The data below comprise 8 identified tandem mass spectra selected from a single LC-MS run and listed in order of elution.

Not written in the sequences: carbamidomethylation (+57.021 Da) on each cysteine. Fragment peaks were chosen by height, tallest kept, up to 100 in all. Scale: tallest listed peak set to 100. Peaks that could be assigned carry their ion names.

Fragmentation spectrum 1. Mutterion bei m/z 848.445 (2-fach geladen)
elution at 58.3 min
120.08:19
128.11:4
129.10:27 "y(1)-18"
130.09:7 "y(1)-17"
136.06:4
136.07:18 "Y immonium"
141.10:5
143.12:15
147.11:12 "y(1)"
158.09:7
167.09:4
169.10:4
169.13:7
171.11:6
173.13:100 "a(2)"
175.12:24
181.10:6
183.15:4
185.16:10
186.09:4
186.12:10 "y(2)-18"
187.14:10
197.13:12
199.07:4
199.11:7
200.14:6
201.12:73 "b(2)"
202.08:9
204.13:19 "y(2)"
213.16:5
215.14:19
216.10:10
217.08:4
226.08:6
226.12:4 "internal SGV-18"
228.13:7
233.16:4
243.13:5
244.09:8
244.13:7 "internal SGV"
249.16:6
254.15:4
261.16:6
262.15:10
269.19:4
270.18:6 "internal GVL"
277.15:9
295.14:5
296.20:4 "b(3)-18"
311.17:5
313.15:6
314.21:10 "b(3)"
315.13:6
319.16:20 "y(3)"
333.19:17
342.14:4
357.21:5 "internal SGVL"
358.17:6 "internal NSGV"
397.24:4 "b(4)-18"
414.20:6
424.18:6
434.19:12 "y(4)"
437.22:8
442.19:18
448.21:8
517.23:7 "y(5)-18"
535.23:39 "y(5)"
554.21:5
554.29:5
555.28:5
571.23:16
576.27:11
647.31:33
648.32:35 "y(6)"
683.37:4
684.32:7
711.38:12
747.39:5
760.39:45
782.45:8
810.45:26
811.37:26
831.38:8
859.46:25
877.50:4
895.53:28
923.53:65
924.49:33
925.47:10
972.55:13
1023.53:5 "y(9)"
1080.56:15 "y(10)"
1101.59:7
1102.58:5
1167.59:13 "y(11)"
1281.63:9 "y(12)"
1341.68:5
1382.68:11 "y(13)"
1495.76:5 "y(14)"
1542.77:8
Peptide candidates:
1. TVLTNSGVLYITDDGK | firm
Source protein: Thiol:disulfide interchange protein DsbC (dsbC, P0AEG7)
Measured neutral mass: 1694.875 Da
Order taken from the database: T1-V2, V8-Y10

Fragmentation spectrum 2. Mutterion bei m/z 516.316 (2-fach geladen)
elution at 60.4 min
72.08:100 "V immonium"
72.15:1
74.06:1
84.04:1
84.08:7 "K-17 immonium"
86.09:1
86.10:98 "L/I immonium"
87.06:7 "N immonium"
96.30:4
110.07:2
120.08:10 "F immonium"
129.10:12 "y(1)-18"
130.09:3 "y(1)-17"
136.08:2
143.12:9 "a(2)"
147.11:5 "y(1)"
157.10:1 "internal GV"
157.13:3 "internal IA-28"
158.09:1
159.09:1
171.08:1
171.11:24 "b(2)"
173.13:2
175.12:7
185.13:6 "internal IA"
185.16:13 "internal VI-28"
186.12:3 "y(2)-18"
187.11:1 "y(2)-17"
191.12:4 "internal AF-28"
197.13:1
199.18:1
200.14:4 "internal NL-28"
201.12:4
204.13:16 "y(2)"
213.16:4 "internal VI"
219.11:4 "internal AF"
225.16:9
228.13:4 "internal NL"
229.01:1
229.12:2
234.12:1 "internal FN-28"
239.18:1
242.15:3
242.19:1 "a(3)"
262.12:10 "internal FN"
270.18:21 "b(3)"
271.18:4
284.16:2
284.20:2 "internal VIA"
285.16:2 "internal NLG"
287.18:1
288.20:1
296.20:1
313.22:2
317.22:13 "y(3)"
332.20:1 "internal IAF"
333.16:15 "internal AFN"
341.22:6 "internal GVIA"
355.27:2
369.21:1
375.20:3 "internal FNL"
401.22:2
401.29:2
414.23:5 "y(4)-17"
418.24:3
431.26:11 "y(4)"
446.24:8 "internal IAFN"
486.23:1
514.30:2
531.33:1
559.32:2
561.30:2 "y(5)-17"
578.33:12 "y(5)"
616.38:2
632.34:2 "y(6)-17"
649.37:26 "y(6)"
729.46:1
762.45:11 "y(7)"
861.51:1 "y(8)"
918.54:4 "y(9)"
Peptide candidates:
1. LGVIAFNLGK | firm
Source protein: Cysteine desulfurase (sufS, Q7ADI4)
Measured neutral mass: 1030.617 Da
Order taken from the database: none

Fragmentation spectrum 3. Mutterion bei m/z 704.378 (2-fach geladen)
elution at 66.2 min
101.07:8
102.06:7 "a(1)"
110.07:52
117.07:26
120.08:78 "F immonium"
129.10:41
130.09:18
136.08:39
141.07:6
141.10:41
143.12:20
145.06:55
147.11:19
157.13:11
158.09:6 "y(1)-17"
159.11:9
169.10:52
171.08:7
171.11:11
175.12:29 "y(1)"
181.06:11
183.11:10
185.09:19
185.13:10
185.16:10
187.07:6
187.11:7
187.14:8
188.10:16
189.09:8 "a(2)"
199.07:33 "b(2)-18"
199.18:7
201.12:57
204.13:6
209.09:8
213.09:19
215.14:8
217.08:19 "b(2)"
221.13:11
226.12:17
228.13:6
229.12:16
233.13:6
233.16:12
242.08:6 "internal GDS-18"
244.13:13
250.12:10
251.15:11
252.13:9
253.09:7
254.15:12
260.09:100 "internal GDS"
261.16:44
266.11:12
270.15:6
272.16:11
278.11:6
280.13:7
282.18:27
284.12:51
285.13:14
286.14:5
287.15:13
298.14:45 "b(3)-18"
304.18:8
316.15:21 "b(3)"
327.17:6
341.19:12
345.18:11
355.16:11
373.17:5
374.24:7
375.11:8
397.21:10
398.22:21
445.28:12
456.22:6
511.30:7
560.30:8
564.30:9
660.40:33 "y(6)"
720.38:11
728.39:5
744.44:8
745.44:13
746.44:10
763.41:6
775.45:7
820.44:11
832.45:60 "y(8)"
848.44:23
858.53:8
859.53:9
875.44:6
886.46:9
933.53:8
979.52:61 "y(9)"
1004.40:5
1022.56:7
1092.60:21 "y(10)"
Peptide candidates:
1. ESVLFGDSTLALR | firm
Source protein: Tat proofreading chaperone DmsD (dmsD, P69854)
Measured neutral mass: 1406.741 Da
Order taken from the database: E1-S2, G6-D7, S8-L12

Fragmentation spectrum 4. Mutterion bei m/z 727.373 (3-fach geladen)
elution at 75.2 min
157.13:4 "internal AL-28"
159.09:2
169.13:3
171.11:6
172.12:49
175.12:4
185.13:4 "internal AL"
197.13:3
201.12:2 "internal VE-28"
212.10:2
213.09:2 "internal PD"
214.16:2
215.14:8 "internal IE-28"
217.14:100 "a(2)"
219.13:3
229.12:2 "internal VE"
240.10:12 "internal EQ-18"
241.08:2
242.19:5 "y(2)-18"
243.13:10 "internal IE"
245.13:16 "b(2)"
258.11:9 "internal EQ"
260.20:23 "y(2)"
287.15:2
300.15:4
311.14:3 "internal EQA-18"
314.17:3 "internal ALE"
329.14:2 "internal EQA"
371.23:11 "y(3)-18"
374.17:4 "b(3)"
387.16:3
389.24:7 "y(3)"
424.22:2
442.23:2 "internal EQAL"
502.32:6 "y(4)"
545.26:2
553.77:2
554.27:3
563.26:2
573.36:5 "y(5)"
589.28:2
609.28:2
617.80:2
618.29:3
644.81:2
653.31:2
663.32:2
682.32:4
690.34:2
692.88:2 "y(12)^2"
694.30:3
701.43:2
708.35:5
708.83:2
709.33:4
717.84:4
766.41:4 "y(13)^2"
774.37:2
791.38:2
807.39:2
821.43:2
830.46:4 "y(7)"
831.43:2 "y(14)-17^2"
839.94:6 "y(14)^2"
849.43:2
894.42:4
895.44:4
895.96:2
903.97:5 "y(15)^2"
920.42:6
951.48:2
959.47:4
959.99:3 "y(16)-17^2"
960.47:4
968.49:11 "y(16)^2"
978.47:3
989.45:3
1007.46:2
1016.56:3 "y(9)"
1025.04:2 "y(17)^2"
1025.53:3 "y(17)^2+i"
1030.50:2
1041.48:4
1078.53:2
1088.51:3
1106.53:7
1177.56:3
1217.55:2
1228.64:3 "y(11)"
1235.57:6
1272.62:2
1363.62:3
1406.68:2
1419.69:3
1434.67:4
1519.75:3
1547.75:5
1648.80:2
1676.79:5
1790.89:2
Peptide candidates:
1. MIEQFFRPDSVEQALELK | firm
Source protein: Uncharacterized protein YgfM (ygfM, P64558)
Measured neutral mass: 2179.097 Da
Order taken from the database: P8-D9, S10-V11, E12-Q13, L17-K18

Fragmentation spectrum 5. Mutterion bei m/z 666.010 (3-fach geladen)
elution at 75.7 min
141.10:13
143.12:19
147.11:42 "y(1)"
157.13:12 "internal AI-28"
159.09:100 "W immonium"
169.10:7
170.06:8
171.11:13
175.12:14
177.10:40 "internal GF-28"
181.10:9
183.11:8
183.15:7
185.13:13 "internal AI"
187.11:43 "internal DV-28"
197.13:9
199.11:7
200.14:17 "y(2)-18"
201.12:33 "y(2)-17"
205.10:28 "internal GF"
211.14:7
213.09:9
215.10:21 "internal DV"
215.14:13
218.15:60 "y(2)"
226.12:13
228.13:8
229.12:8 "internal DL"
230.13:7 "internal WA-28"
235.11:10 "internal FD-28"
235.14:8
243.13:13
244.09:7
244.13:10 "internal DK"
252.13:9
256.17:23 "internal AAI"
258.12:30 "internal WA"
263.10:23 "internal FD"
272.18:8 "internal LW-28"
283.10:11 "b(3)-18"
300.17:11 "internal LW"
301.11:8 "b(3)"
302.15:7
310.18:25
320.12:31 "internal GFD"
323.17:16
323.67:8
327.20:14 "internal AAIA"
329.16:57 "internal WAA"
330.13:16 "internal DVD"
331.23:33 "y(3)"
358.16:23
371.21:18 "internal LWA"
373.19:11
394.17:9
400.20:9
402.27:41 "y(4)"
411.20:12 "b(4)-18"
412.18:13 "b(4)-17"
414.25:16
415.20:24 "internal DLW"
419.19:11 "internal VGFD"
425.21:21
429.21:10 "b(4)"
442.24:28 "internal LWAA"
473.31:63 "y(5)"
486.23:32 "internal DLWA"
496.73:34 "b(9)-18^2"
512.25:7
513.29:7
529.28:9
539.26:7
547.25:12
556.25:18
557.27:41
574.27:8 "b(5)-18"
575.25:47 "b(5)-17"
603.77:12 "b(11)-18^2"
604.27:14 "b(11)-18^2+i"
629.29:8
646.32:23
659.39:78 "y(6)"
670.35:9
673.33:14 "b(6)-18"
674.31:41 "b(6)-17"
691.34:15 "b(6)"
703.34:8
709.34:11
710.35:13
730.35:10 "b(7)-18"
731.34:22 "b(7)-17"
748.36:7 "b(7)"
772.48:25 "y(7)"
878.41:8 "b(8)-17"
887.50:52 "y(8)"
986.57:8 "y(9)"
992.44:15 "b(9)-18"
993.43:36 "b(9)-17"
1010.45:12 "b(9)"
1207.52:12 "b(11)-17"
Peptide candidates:
1. QGDKYVGFDVDLWAAIAK | firm
Source protein: Glutamine-binding periplasmic protein (glnH, P0AEQ5)
Measured neutral mass: 1995.008 Da
Order taken from the database: Q1-D3, Y5-V6, F8-D9

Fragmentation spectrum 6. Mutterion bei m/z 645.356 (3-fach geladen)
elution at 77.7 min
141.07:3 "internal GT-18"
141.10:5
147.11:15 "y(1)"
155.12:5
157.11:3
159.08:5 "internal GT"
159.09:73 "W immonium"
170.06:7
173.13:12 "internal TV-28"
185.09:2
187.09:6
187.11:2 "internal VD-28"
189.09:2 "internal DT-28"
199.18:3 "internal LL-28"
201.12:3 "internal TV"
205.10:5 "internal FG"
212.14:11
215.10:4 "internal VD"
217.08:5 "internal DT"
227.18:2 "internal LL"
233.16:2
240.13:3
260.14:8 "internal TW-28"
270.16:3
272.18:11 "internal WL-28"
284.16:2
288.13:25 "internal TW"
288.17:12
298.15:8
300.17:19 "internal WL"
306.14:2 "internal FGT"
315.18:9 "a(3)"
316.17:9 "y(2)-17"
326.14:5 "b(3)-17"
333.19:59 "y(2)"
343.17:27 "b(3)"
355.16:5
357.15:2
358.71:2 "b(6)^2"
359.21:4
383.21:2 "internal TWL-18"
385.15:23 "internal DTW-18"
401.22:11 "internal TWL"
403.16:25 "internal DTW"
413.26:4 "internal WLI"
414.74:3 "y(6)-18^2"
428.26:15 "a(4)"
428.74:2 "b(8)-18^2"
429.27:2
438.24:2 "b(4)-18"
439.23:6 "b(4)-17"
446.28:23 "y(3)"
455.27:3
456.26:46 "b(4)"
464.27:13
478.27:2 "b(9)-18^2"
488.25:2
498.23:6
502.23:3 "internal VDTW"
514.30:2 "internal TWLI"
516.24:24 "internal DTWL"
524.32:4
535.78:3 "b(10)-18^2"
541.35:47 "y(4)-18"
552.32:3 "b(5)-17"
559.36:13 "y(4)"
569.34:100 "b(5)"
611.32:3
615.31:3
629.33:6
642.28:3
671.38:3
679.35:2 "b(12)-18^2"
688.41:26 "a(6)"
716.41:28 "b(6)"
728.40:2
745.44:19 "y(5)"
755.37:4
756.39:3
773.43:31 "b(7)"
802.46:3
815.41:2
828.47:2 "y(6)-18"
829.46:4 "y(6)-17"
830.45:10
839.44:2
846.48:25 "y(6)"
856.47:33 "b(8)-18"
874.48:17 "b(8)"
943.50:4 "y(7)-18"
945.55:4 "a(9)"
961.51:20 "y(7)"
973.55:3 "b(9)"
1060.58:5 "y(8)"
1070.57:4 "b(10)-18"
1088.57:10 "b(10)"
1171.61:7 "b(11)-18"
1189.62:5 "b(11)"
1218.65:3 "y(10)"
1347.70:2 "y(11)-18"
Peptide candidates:
1. RGELLFGTVDTWLIWK | firm
Source protein: Glycerol kinase (glpK, P0A6F4)
Measured neutral mass: 1933.046 Da
Order taken from the database: R1-E3

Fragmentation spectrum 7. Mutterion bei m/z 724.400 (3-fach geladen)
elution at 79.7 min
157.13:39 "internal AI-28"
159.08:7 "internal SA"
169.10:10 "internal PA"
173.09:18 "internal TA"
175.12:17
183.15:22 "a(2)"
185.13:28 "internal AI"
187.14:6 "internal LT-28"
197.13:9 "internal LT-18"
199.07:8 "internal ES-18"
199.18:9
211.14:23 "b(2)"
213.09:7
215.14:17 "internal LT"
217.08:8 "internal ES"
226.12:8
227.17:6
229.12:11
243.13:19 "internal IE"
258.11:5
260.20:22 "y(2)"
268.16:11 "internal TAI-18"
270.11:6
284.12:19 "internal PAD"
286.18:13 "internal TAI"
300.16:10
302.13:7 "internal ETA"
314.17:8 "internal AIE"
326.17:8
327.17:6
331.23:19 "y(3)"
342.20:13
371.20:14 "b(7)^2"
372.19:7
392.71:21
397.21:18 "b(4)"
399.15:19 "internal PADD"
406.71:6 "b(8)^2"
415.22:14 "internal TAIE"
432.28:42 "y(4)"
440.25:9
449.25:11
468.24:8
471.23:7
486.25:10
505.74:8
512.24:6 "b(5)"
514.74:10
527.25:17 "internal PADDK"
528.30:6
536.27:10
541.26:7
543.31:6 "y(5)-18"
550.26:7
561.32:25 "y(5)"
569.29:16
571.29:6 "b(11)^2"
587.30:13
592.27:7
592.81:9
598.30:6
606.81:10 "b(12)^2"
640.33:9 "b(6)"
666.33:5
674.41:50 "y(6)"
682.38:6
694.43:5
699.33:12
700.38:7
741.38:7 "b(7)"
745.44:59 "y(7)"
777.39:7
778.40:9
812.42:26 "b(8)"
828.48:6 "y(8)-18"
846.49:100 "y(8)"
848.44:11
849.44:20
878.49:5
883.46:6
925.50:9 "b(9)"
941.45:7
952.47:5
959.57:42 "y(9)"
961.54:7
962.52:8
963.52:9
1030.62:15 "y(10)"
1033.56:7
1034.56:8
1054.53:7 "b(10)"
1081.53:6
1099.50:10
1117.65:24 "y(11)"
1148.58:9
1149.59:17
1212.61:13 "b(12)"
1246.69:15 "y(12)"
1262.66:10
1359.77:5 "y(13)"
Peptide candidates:
1. LPADDKTAIESALTALETALK | firm
Source protein: Chaperone protein DnaK (dnaK, P0A6Z0)
Measured neutral mass: 2170.178 Da
Order taken from the database: L1-P2, A3-D4, L20-K21

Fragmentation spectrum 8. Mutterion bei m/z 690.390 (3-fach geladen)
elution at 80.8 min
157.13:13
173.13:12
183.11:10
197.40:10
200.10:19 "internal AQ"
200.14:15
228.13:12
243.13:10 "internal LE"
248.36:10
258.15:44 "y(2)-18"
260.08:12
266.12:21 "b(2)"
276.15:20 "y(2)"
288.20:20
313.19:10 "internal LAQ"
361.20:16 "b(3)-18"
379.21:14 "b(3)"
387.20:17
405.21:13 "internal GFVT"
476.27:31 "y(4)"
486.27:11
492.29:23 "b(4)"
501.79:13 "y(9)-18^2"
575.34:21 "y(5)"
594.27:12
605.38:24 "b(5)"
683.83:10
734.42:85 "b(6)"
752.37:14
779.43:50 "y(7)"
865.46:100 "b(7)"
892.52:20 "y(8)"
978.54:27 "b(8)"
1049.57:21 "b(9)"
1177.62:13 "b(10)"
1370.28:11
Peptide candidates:
1. HQILLEMLAQLGFVTVEK | firm
Source protein: HTH-type transcriptional regulator UlaR (ulaR, P0A9W2)
Measured neutral mass: 2068.148 Da
Order taken from the database: H1-Q2, G12-F13, T15-V16, E17-K18

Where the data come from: This sample is of Escherichia coli origin. The sample was digested using trypsin. Instrument: Q Exactive (fragmentation by HCD).